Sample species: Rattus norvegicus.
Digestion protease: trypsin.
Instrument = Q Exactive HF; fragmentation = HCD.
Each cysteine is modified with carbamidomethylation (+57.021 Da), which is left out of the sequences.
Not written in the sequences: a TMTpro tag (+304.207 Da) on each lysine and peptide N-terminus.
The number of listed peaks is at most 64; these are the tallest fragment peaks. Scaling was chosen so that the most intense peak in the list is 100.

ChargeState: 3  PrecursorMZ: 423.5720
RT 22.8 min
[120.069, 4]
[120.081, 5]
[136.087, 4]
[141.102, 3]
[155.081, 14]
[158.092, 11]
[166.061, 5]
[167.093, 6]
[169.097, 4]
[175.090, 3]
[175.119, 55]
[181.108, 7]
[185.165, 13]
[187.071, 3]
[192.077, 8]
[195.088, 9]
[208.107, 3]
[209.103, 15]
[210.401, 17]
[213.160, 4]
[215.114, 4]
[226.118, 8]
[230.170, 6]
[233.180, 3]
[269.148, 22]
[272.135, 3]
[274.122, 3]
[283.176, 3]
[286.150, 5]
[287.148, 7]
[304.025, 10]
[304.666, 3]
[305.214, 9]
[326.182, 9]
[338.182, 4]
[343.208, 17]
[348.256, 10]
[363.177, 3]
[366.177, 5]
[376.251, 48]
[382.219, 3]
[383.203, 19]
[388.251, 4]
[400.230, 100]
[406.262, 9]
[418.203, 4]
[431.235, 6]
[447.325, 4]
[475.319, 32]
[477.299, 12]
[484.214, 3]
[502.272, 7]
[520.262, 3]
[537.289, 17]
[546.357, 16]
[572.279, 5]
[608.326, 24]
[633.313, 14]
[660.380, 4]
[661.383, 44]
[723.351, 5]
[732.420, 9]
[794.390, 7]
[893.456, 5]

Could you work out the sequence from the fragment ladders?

A precursor at m/z 423.5720 with charge 3+ means a neutral mass of 1267.694 Da.

y ions in order from the C-terminus, measured from water plus a proton (19.018):
y1 175.119: +156.101 = R
y3 343.208: +168.089 = a gap, perhaps A + P
y4 400.230: +57.022 = G
y5 537.289: +137.059 = H
y6 608.326: +71.037 = A
y7 723.351: +115.025 = D
y8 794.390: +71.039 = A
y9 893.456: +99.066 = V
From the final y ion to the full peptide (MH+): 375.25 = A with the terminal +304.21

From a start of one proton (1.007), the b ions read from the N-terminal end:
b1 376.251: +375.244 = A with the terminal +304.21
b2 475.319: +99.068 = V
b3 546.357: +71.038 = A
b4 661.383: +115.026 = D
b5 732.420: +71.037 = A

Combined: AVADAHG<168.089>R. These steps give only the mass of each gap.

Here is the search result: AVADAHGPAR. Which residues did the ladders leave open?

- PA: calculated 168.090, observed 168.089
Whole peptide: calculated 1267.696 Da, measured 1267.694.

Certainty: very high, 99%
Interpreted peaks: PA-CO internal 141.102 | GP internal 155.081 | y(1)-NH3 158.092 | HG-CO internal 167.093 | PA internal 169.097 | y(1) 175.119 | AH-CO internal 181.108 | AD internal 187.071 | HG internal 195.088 | AH internal 209.103 | GPA internal 226.118 | y(5)++ 269.148 | y(6)++ 304.666 | intact tag 305.214 | y(3)-NH3 326.182 | y(3) 343.208 | a(1) 348.256 | AHGP internal 363.177 | b(1) 376.251 | y(4)-H2O 382.219 | y(4)-NH3 383.203 | y(4) 400.230 | a(2) 447.325 | b(2) 475.319 | y(5)-NH3 520.262 | y(5) 537.289 | b(3) 546.357 | y(6) 608.326 | b(4) 661.383 | y(7) 723.351 | b(5) 732.420 | y(8) 794.390 | y(9) 893.456